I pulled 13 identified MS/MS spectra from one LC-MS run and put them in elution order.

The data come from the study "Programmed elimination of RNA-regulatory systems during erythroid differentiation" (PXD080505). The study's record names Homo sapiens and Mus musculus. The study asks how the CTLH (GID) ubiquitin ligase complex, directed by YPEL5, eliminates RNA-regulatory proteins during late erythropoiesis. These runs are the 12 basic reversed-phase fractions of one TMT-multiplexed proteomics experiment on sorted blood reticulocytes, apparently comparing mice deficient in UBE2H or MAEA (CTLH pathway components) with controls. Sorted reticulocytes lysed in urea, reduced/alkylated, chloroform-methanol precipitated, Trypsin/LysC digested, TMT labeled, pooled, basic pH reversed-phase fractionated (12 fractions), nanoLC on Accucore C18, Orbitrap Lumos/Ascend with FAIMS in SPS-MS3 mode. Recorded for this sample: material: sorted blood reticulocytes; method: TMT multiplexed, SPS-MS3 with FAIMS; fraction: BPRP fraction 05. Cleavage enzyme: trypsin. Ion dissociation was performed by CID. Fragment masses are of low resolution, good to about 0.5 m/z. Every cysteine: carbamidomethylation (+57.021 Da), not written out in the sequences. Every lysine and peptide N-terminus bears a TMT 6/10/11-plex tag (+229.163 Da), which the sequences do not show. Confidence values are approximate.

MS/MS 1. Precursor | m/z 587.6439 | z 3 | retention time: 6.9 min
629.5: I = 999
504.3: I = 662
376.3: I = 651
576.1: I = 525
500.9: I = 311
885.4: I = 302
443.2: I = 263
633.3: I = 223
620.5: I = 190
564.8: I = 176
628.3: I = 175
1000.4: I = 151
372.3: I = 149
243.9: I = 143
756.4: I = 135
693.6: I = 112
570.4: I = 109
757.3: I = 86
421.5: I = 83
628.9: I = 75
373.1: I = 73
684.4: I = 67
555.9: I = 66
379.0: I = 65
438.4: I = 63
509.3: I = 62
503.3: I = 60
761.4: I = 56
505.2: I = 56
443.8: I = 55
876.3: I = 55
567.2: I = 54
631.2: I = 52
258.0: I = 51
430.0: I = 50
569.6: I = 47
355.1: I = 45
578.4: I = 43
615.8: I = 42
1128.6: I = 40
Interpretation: AAQQQEDQEQK
Estimated confidence: 99%
Runners-up: nothing close
Identified fragments:
629.5: I = 999 "b9++"
504.3: I = 662 "y2+"
376.3: I = 651 "y1+"
576.1: I = 525 "n/a"
500.9: I = 311 "b7++"
885.4: I = 302 "b6+"
443.2: I = 263 "b6++"
633.3: I = 223 "y3+"
620.5: I = 190 "n/a"
564.8: I = 176 "b8++"
628.3: I = 175 "b4+"
1000.4: I = 151 "b7+"
372.3: I = 149 "b2+"
243.9: I = 143 "n/a"
756.4: I = 135 "b5+"
693.6: I = 112 "b10++"
570.4: I = 109 "n/a"
757.3: I = 86 "b5+ 13C"
421.5: I = 83 "n/a"
628.9: I = 75 "n/a"
373.1: I = 73 "n/a"
684.4: I = 67 "b10-H2O++"
555.9: I = 66 "b8-H2O++"
379.0: I = 65 "n/a"
438.4: I = 63 "n/a"
509.3: I = 62 "n/a"
503.3: I = 60 "y6++"
761.4: I = 56 "y4+"
505.2: I = 56 "y2+ 13C"
443.8: I = 55 "n/a"
876.3: I = 55 "y5+"
567.2: I = 54 "y7++"
631.2: I = 52 "y8++"
258.0: I = 51 "n/a"
430.0: I = 50 "n/a"
569.6: I = 47 "n/a"
355.1: I = 45 "n/a"
578.4: I = 43 "n/a"
615.8: I = 42 "n/a"
1128.6: I = 40 "b8+"

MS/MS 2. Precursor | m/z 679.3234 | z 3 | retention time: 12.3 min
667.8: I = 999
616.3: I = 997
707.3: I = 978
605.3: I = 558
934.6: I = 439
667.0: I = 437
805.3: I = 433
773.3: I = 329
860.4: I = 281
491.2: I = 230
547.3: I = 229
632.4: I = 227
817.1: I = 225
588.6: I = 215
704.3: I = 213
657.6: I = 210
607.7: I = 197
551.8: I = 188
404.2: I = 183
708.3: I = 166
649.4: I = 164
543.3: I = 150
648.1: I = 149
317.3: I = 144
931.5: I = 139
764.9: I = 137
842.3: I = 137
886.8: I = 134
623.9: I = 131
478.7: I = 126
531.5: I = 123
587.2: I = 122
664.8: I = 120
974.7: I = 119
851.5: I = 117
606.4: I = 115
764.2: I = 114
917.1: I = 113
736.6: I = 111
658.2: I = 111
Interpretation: MADPESNQETVNSSAAR
Estimated confidence: 99%
Runners-up: nothing close
Identified fragments:
667.8: I = 999 "n/a"
616.3: I = 997 "b9++"
707.3: I = 978 "b11-H2O++"
605.3: I = 558 "y6+"
934.6: I = 439 "y9+"
667.0: I = 437 "b10++"
805.3: I = 433 "y8+"
773.3: I = 329 "b5+ or b12++"
860.4: I = 281 "b6+ or b14++"
491.2: I = 230 "y5+"
547.3: I = 229 "b3+"
632.4: I = 227 "y12++"
817.1: I = 225 "b13++"
588.6: I = 215 "y11++"
704.3: I = 213 "y7+"
657.6: I = 210 "n/a"
607.7: I = 197 "n/a"
551.8: I = 188 "b8++"
404.2: I = 183 "y4+"
708.3: I = 166 "n/a"
649.4: I = 164 "n/a"
543.3: I = 150 "n/a"
648.1: I = 149 "n/a"
317.3: I = 144 "y3+"
931.5: I = 139 "b16++"
764.9: I = 137 "n/a"
842.3: I = 137 "n/a"
886.8: I = 134 "n/a"
623.9: I = 131 "n/a"
478.7: I = 126 "n/a"
531.5: I = 123 "n/a"
587.2: I = 122 "y6-H2O+"
664.8: I = 120 "n/a"
974.7: I = 119 "n/a"
851.5: I = 117 "b14-H2O++"
606.4: I = 115 "y6+ 13C"
764.2: I = 114 "n/a"
917.1: I = 113 "n/a"
736.6: I = 111 "n/a"
658.2: I = 111 "n/a"

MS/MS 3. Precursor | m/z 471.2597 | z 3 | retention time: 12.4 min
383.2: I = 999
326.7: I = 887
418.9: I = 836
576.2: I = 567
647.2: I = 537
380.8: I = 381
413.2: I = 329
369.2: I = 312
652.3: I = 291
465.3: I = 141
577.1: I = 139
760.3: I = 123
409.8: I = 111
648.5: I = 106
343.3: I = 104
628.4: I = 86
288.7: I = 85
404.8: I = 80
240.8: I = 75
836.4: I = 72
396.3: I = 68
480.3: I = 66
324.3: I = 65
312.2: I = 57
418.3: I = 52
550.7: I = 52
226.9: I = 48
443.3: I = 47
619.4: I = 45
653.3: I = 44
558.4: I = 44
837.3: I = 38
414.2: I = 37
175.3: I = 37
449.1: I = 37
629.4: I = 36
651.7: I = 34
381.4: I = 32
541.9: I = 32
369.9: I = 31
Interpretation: LHGDLAYTHR
Estimated confidence: 99%
Runners-up: nothing close
Identified fragments:
383.2: I = 999 "b5++"
326.7: I = 887 "b4++"
418.9: I = 836 "b6++"
576.2: I = 567 "y4+"
647.2: I = 537 "y5+"
380.8: I = 381 "y6++"
413.2: I = 329 "y3+"
369.2: I = 312 "n/a"
652.3: I = 291 "b4+"
465.3: I = 141 "precursor-H2O+++"
577.1: I = 139 "y4+ 13C"
760.3: I = 123 "y6+"
409.8: I = 111 "b6-H2O++"
648.5: I = 106 "n/a"
343.3: I = 104 "b1+"
628.4: I = 86 "n/a"
288.7: I = 85 "y4++"
404.8: I = 80 "n/a"
240.8: I = 75 "b2++"
836.4: I = 72 "b6+"
396.3: I = 68 "n/a"
480.3: I = 66 "b2+"
324.3: I = 65 "y5++"
312.2: I = 57 "y2+"
418.3: I = 52 "n/a"
550.7: I = 52 "b8++"
226.9: I = 48 "n/a"
443.3: I = 47 "n/a"
619.4: I = 45 "b9++"
653.3: I = 44 "b4+ 13C"
558.4: I = 44 "n/a"
837.3: I = 38 "b6+ 13C"
414.2: I = 37 "y3+ 13C"
175.3: I = 37 "n/a"
449.1: I = 37 "n/a"
629.4: I = 36 "n/a"
651.7: I = 34 "n/a"
381.4: I = 32 "n/a"
541.9: I = 32 "b8-H2O++"
369.9: I = 31 "n/a"

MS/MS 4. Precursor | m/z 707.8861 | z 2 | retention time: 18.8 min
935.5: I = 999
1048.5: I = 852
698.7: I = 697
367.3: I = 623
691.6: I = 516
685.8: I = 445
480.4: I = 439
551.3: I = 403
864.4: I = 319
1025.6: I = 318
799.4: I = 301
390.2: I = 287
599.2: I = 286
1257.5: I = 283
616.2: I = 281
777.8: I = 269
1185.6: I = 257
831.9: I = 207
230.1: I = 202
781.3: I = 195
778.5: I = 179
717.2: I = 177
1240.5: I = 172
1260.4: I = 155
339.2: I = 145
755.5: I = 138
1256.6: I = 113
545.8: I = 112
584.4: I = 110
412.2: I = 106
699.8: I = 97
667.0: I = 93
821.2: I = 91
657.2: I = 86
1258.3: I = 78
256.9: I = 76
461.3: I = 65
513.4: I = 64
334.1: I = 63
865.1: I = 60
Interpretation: HIAFTPESQR
Estimated confidence: 99%
Runners-up: nothing close
Identified fragments:
935.5: I = 999 "y8+"
1048.5: I = 852 "y9+"
698.7: I = 697 "precursor-H2O++"
367.3: I = 623 "b1+"
691.6: I = 516 "n/a"
685.8: I = 445 "n/a"
480.4: I = 439 "b2+"
551.3: I = 403 "b3+"
864.4: I = 319 "y7+"
1025.6: I = 318 "b7+"
799.4: I = 301 "b5+"
390.2: I = 287 "y3+"
599.2: I = 286 "y5-NH3+"
1257.5: I = 283 "n/a"
616.2: I = 281 "y5+"
777.8: I = 269 "n/a"
1185.6: I = 257 "n/a"
831.9: I = 207 "n/a"
230.1: I = 202 "n/a"
781.3: I = 195 "b5-H2O+"
778.5: I = 179 "n/a"
717.2: I = 177 "y6+"
1240.5: I = 172 "b9+"
1260.4: I = 155 "n/a"
339.2: I = 145 "a1+"
755.5: I = 138 "n/a"
1256.6: I = 113 "n/a"
545.8: I = 112 "n/a"
584.4: I = 110 "n/a"
412.2: I = 106 "n/a"
699.8: I = 97 "n/a"
667.0: I = 93 "n/a"
821.2: I = 91 "n/a"
657.2: I = 86 "n/a"
1258.3: I = 78 "n/a"
256.9: I = 76 "n/a"
461.3: I = 65 "n/a"
513.4: I = 64 "b7++"
334.1: I = 63 "n/a"
865.1: I = 60 "n/a"

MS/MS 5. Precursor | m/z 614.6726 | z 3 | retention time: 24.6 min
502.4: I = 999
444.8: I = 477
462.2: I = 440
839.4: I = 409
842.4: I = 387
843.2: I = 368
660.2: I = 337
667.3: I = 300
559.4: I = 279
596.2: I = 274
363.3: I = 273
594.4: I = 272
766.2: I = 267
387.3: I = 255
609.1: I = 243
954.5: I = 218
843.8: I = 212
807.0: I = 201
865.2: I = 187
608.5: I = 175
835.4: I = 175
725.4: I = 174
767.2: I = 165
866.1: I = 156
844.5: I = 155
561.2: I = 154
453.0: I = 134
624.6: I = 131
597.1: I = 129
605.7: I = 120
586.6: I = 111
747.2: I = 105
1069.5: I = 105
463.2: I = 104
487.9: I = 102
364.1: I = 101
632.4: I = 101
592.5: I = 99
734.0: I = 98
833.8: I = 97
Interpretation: AKDDDNMAFK
Estimated confidence: 99%
Runners-up: nothing close
Identified fragments:
502.4: I = 999 "b5++"
444.8: I = 477 "b4++"
462.2: I = 440 "n/a"
839.4: I = 409 "y5+"
842.4: I = 387 "n/a"
843.2: I = 368 "n/a"
660.2: I = 337 "b8++"
667.3: I = 300 "n/a"
559.4: I = 279 "b6++"
596.2: I = 274 "n/a"
363.3: I = 273 "y4++"
594.4: I = 272 "y3+"
766.2: I = 267 "n/a"
387.3: I = 255 "b3++"
609.1: I = 243 "n/a"
954.5: I = 218 "y6+"
843.8: I = 212 "n/a"
807.0: I = 201 "n/a"
865.2: I = 187 "n/a"
608.5: I = 175 "n/a"
835.4: I = 175 "n/a"
725.4: I = 174 "y4+"
767.2: I = 165 "n/a"
866.1: I = 156 "n/a"
844.5: I = 155 "n/a"
561.2: I = 154 "n/a"
453.0: I = 134 "n/a"
624.6: I = 131 "n/a"
597.1: I = 129 "n/a"
605.7: I = 120 "n/a"
586.6: I = 111 "n/a"
747.2: I = 105 "n/a"
1069.5: I = 105 "y7+"
463.2: I = 104 "n/a"
487.9: I = 102 "n/a"
364.1: I = 101 "n/a"
632.4: I = 101 "n/a"
592.5: I = 99 "n/a"
734.0: I = 98 "b9++"
833.8: I = 97 "n/a"

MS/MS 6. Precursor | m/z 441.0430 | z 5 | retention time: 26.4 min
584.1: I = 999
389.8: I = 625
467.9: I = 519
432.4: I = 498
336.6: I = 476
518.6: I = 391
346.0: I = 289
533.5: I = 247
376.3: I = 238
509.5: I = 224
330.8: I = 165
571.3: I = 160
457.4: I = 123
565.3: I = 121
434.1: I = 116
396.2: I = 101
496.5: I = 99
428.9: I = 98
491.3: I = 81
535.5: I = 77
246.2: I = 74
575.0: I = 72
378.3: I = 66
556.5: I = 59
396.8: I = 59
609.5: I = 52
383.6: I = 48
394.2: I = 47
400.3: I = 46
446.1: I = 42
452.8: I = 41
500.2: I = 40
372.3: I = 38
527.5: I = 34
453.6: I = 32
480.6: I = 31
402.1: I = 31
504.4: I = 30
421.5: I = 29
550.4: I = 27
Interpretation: HHPADFTPAVHASLDK
Estimated confidence: 98%
Runners-up: nothing close
Identified fragments:
584.1: I = 999 "y9++"
389.8: I = 625 "y9+++"
467.9: I = 519 "b6++"
432.4: I = 498 "n/a"
336.6: I = 476 "b4++"
518.6: I = 391 "b7++"
346.0: I = 289 "n/a"
533.5: I = 247 "b13+++"
376.3: I = 238 "y1+"
509.5: I = 224 "n/a"
330.8: I = 165 "n/a"
571.3: I = 160 "b14+++"
457.4: I = 123 "n/a"
565.3: I = 121 "n/a"
434.1: I = 116 "n/a"
396.2: I = 101 "n/a"
496.5: I = 99 "n/a"
428.9: I = 98 "n/a"
491.3: I = 81 "y2+"
535.5: I = 77 "y8++"
246.2: I = 74 "n/a"
575.0: I = 72 "n/a"
378.3: I = 66 "n/a"
556.5: I = 59 "n/a"
396.8: I = 59 "n/a"
609.5: I = 52 "n/a"
383.6: I = 48 "n/a"
394.2: I = 47 "n/a"
400.3: I = 46 "n/a"
446.1: I = 42 "n/a"
452.8: I = 41 "n/a"
500.2: I = 40 "n/a"
372.3: I = 38 "n/a"
527.5: I = 34 "n/a"
453.6: I = 32 "n/a"
480.6: I = 31 "n/a"
402.1: I = 31 "n/a"
504.4: I = 30 "n/a"
421.5: I = 29 "n/a"
550.4: I = 27 "n/a"

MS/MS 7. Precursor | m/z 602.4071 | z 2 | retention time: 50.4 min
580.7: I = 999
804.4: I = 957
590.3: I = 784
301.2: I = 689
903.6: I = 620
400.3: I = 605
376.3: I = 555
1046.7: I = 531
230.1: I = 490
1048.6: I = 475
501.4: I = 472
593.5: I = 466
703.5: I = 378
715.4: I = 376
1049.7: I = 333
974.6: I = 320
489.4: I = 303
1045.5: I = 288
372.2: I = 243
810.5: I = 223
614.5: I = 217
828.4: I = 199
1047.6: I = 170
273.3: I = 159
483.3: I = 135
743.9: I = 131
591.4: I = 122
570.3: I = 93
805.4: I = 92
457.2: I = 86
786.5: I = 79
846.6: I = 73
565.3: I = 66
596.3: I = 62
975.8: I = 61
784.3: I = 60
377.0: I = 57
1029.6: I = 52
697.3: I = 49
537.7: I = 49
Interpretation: AVTITLK
Estimated confidence: 99%
Runners-up: nothing close
Identified fragments:
580.7: I = 999 "n/a"
804.4: I = 957 "y5+"
590.3: I = 784 "y3+"
301.2: I = 689 "b1+"
903.6: I = 620 "y6+"
400.3: I = 605 "b2+"
376.3: I = 555 "y1+"
1046.7: I = 531 "n/a"
230.1: I = 490 "n/a"
1048.6: I = 475 "n/a"
501.4: I = 472 "b3+"
593.5: I = 466 "precursor-H2O++"
703.5: I = 378 "y4+"
715.4: I = 376 "b5+"
1049.7: I = 333 "n/a"
974.6: I = 320 "n/a"
489.4: I = 303 "y2+"
1045.5: I = 288 "n/a"
372.2: I = 243 "a2+"
810.5: I = 223 "b6-H2O+"
614.5: I = 217 "b4+"
828.4: I = 199 "b6+"
1047.6: I = 170 "n/a"
273.3: I = 159 "a1+"
483.3: I = 135 "b3-H2O+"
743.9: I = 131 "n/a"
591.4: I = 122 "y3+ 13C"
570.3: I = 93 "n/a"
805.4: I = 92 "y5+ 13C"
457.2: I = 86 "n/a"
786.5: I = 79 "y5-H2O+"
846.6: I = 73 "n/a"
565.3: I = 66 "n/a"
596.3: I = 62 "b4-H2O+"
975.8: I = 61 "n/a"
784.3: I = 60 "n/a"
377.0: I = 57 "n/a"
1029.6: I = 52 "n/a"
697.3: I = 49 "b5-H2O+"
537.7: I = 49 "n/a"

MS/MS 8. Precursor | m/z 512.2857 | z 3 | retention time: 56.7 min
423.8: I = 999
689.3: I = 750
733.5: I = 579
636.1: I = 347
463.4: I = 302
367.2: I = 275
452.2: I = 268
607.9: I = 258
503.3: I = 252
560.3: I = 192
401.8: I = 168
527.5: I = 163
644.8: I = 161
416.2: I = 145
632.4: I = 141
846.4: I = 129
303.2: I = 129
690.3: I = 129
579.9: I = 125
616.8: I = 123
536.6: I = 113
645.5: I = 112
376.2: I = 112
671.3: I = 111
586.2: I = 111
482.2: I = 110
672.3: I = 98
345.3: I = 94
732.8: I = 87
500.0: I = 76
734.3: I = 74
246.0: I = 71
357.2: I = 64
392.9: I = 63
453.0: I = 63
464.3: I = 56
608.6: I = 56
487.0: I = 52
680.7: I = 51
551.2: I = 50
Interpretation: EAVGFLGESLQR
Estimated confidence: 99%
Runners-up: nothing close
Identified fragments:
423.8: I = 999 "b6++"
689.3: I = 750 "y6+"
733.5: I = 579 "b5+"
636.1: I = 347 "n/a"
463.4: I = 302 "n/a"
367.2: I = 275 "n/a"
452.2: I = 268 "b7++"
607.9: I = 258 "b10-H2O++"
503.3: I = 252 "y4+"
560.3: I = 192 "b9++"
401.8: I = 168 "y7++"
527.5: I = 163 "n/a"
644.8: I = 161 "n/a"
416.2: I = 145 "y3+"
632.4: I = 141 "y5+"
846.4: I = 129 "b6+"
303.2: I = 129 "y2+"
690.3: I = 129 "y6+ 13C"
579.9: I = 125 "y11-H2O++"
616.8: I = 123 "b10++"
536.6: I = 113 "n/a"
645.5: I = 112 "n/a"
376.2: I = 112 "n/a"
671.3: I = 111 "y6-H2O+"
586.2: I = 111 "b4+"
482.2: I = 110 "n/a"
672.3: I = 98 "n/a"
345.3: I = 94 "y6++"
732.8: I = 87 "n/a"
500.0: I = 76 "n/a"
734.3: I = 74 "b5+ 13C"
246.0: I = 71 "n/a"
357.2: I = 64 "n/a"
392.9: I = 63 "y7-H2O++"
453.0: I = 63 "n/a"
464.3: I = 56 "n/a"
608.6: I = 56 "n/a"
487.0: I = 52 "n/a"
680.7: I = 51 "n/a"
551.2: I = 50 "n/a"

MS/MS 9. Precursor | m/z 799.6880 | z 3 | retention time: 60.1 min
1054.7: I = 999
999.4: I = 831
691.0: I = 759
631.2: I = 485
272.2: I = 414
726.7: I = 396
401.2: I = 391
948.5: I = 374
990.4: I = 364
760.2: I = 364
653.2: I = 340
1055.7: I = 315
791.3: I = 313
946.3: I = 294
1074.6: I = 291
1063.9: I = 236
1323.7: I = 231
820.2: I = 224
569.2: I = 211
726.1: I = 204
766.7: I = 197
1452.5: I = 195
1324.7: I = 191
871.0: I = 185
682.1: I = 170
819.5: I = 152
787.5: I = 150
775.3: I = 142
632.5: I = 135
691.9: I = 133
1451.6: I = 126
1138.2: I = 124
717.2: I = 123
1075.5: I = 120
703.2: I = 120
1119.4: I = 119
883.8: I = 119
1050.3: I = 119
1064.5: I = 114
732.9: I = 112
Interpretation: TSSWEDDSWGAWEETEPR
Estimated confidence: 99%
Runners-up: nothing close
Identified fragments:
1054.7: I = 999 "b16-H2O++"
999.4: I = 831 "n/a"
691.0: I = 759 "b10++"
631.2: I = 485 "y5+"
272.2: I = 414 "y2+"
726.7: I = 396 "b11++"
401.2: I = 391 "y3+"
948.5: I = 374 "b14++"
990.4: I = 364 "y16++"
760.2: I = 364 "y6+"
653.2: I = 340 "b9-H2O++"
1055.7: I = 315 "n/a"
791.3: I = 313 "n/a"
946.3: I = 294 "y7+"
1074.6: I = 291 "y9+"
1063.9: I = 236 "b16++"
1323.7: I = 231 "b9+"
820.2: I = 224 "b5+"
569.2: I = 211 "b8++"
726.1: I = 204 "n/a"
766.7: I = 197 "n/a"
1452.5: I = 195 "n/a"
1324.7: I = 191 "b9+ 13C"
871.0: I = 185 "n/a"
682.1: I = 170 "n/a"
819.5: I = 152 "b12++"
787.5: I = 150 "n/a"
775.3: I = 142 "n/a"
632.5: I = 135 "n/a"
691.9: I = 133 "n/a"
1451.6: I = 126 "b11+"
1138.2: I = 124 "n/a"
717.2: I = 123 "b11-H2O++"
1075.5: I = 120 "y9+ 13C"
703.2: I = 120 "n/a"
1119.4: I = 119 "b8-H2O+"
883.8: I = 119 "b13++"
1050.3: I = 119 "b7+"
1064.5: I = 114 "n/a"
732.9: I = 112 "n/a"

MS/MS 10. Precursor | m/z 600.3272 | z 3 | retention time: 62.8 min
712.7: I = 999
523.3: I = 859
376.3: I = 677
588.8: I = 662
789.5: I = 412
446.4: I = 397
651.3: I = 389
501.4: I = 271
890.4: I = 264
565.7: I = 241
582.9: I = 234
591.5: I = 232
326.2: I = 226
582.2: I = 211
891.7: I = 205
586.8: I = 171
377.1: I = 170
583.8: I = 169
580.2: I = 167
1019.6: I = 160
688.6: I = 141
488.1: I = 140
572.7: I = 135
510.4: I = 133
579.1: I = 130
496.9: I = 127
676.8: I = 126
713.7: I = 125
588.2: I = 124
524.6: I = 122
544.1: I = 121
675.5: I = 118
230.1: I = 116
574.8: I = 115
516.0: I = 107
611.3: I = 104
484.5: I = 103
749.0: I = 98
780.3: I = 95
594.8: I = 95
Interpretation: FDLALTEEQM(ox)K
Estimated confidence: 99%
Runners-up: nothing close
Identified fragments:
712.7: I = 999 "b10++"
523.3: I = 859 "y2+"
376.3: I = 677 "y1+"
588.8: I = 662 "y8-H2O++"
789.5: I = 412 "b5+"
446.4: I = 397 "n/a"
651.3: I = 389 "y3+"
501.4: I = 271 "b7-H2O++"
890.4: I = 264 "b6+"
565.7: I = 241 "n/a"
582.9: I = 234 "n/a"
591.5: I = 232 "n/a"
326.2: I = 226 "y3++"
582.2: I = 211 "n/a"
891.7: I = 205 "n/a"
586.8: I = 171 "n/a"
377.1: I = 170 "n/a"
583.8: I = 169 "n/a"
580.2: I = 167 "n/a"
1019.6: I = 160 "b7+"
688.6: I = 141 "n/a"
488.1: I = 140 "n/a"
572.7: I = 135 "n/a"
510.4: I = 133 "b7++"
579.1: I = 130 "n/a"
496.9: I = 127 "y6-H2O++"
676.8: I = 126 "n/a"
713.7: I = 125 "n/a"
588.2: I = 124 "n/a"
524.6: I = 122 "n/a"
544.1: I = 121 "n/a"
675.5: I = 118 "n/a"
230.1: I = 116 "n/a"
574.8: I = 115 "b8++"
516.0: I = 107 "n/a"
611.3: I = 104 "n/a"
484.5: I = 103 "n/a"
749.0: I = 98 "n/a"
780.3: I = 95 "y4+"
594.8: I = 95 "n/a"

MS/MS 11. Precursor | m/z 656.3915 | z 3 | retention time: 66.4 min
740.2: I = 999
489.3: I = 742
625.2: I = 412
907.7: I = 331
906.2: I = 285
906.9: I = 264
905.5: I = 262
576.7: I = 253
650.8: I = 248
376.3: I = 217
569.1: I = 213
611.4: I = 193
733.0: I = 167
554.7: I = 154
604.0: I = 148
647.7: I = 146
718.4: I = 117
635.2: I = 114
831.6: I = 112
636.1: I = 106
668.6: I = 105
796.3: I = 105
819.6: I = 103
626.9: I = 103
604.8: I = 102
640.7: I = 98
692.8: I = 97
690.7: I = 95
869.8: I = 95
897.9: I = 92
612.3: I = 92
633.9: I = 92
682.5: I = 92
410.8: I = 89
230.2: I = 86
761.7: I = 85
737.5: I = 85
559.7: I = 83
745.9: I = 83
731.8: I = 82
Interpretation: FKIECLNDIK
Estimated confidence: 98%
Runners-up: nothing close
Identified fragments:
740.2: I = 999 "b8++"
489.3: I = 742 "y2+"
625.2: I = 412 "b6++"
907.7: I = 331 "n/a"
906.2: I = 285 "n/a"
906.9: I = 264 "n/a"
905.5: I = 262 "n/a"
576.7: I = 253 "n/a"
650.8: I = 248 "n/a"
376.3: I = 217 "y1+"
569.1: I = 213 "b5++"
611.4: I = 193 "n/a"
733.0: I = 167 "n/a"
554.7: I = 154 "n/a"
604.0: I = 148 "n/a"
647.7: I = 146 "n/a"
718.4: I = 117 "y4+"
635.2: I = 114 "n/a"
831.6: I = 112 "y5+"
636.1: I = 106 "n/a"
668.6: I = 105 "n/a"
796.3: I = 105 "b9++ or y9++"
819.6: I = 103 "a3+"
626.9: I = 103 "n/a"
604.8: I = 102 "n/a"
640.7: I = 98 "n/a"
692.8: I = 97 "n/a"
690.7: I = 95 "n/a"
869.8: I = 95 "n/a"
897.9: I = 92 "n/a"
612.3: I = 92 "n/a"
633.9: I = 92 "n/a"
682.5: I = 92 "b7++"
410.8: I = 89 "n/a"
230.2: I = 86 "n/a"
761.7: I = 85 "n/a"
737.5: I = 85 "n/a"
559.7: I = 83 "n/a"
745.9: I = 83 "n/a"
731.8: I = 82 "n/a"

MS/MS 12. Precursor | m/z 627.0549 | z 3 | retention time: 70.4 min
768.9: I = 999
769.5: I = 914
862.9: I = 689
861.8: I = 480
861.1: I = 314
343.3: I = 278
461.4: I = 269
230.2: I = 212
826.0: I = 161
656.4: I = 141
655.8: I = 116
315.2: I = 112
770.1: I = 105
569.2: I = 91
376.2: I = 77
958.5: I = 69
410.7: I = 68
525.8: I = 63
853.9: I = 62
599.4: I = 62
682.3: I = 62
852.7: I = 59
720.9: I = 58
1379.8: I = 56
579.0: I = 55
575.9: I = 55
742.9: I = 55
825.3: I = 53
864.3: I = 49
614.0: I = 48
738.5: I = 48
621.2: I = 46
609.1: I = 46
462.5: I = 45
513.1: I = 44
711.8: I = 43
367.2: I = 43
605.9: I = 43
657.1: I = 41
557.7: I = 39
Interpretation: LPELFETSKK
Estimated confidence: 99%
Runners-up: nothing close
Identified fragments:
768.9: I = 999 "y9++"
769.5: I = 914 "n/a"
862.9: I = 689 "n/a"
861.8: I = 480 "n/a"
861.1: I = 314 "n/a"
343.3: I = 278 "b1+"
461.4: I = 269 "y4++"
230.2: I = 212 "n/a"
826.0: I = 161 "n/a"
656.4: I = 141 "n/a"
655.8: I = 116 "y7++"
315.2: I = 112 "a1+"
770.1: I = 105 "n/a"
569.2: I = 91 "b3+"
376.2: I = 77 "y1+"
958.5: I = 69 "b6+"
410.7: I = 68 "y3++"
525.8: I = 63 "y5++"
853.9: I = 62 "n/a"
599.4: I = 62 "y6++"
682.3: I = 62 "b4+"
852.7: I = 59 "n/a"
720.9: I = 58 "n/a"
1379.8: I = 56 "n/a"
579.0: I = 55 "n/a"
575.9: I = 55 "n/a"
742.9: I = 55 "n/a"
825.3: I = 53 "n/a"
864.3: I = 49 "n/a"
614.0: I = 48 "n/a"
738.5: I = 48 "n/a"
621.2: I = 46 "precursor-H2O+++"
609.1: I = 46 "n/a"
462.5: I = 45 "n/a"
513.1: I = 44 "y9+++"
711.8: I = 43 "n/a"
367.2: I = 43 "y2++"
605.9: I = 43 "n/a"
657.1: I = 41 "n/a"
557.7: I = 39 "n/a"

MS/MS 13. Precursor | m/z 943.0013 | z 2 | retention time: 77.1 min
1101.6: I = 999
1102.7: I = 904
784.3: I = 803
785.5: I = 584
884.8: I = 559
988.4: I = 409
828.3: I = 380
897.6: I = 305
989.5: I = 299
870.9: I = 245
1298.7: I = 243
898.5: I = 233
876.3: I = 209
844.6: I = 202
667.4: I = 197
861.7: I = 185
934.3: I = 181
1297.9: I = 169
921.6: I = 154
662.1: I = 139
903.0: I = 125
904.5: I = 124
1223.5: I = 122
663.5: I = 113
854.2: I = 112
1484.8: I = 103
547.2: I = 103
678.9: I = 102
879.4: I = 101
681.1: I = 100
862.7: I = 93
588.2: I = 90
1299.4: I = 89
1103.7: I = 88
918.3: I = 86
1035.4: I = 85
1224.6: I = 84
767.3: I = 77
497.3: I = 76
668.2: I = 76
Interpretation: M(ox)GLDPTQLPVGENGIV
Estimated confidence: 90%
Runners-up: nothing close
Identified fragments:
1101.6: I = 999 "b8+"
1102.7: I = 904 "n/a"
784.3: I = 803 "y8+"
785.5: I = 584 "n/a"
884.8: I = 559 "n/a"
988.4: I = 409 "b7+"
828.3: I = 380 "n/a"
897.6: I = 305 "y9+"
989.5: I = 299 "b7+ 13C"
870.9: I = 245 "n/a"
1298.7: I = 243 "n/a"
898.5: I = 233 "n/a"
876.3: I = 209 "n/a"
844.6: I = 202 "n/a"
667.4: I = 197 "n/a"
861.7: I = 185 "n/a"
934.3: I = 181 "n/a"
1297.9: I = 169 "n/a"
921.6: I = 154 "n/a"
662.1: I = 139 "b4+"
903.0: I = 125 "n/a"
904.5: I = 124 "n/a"
1223.5: I = 122 "y12+"
663.5: I = 113 "n/a"
854.2: I = 112 "n/a"
1484.8: I = 103 "n/a"
547.2: I = 103 "b3+"
678.9: I = 102 "n/a"
879.4: I = 101 "y9-H2O+"
681.1: I = 100 "n/a"
862.7: I = 93 "n/a"
588.2: I = 90 "y6+"
1299.4: I = 89 "n/a"
1103.7: I = 88 "n/a"
918.3: I = 86 "n/a"
1035.4: I = 85 "n/a"
1224.6: I = 84 "y12+ 13C"
767.3: I = 77 "y8-NH3+"
497.3: I = 76 "n/a"
668.2: I = 76 "n/a"